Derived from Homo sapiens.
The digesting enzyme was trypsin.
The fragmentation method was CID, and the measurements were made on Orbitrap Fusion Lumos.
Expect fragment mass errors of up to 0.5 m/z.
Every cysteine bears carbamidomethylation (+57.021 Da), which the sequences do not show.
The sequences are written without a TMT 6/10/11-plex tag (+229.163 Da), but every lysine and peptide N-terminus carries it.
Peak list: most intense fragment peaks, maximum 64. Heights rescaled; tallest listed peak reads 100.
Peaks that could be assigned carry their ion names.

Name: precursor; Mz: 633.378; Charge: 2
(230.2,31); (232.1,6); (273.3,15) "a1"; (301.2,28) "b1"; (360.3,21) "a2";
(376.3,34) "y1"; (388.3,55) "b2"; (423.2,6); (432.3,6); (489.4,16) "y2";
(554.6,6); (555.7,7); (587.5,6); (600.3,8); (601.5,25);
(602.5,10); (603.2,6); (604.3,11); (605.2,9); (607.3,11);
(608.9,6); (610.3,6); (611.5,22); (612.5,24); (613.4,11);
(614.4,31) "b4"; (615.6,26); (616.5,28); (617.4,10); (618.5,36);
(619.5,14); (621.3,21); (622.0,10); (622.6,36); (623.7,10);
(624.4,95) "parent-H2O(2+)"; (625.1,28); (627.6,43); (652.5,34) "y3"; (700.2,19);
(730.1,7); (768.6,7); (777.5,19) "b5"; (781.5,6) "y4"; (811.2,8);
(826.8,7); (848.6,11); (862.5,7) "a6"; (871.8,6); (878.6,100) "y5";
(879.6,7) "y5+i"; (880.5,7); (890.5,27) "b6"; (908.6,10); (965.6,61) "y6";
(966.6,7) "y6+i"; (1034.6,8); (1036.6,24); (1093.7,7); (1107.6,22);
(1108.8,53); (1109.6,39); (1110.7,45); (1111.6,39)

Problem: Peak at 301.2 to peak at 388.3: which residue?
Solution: Gap 87.1: serine (S), residue mass 87.0.

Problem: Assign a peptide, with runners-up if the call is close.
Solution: ASPEYLK (99%)

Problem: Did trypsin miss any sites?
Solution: Zero missed sites.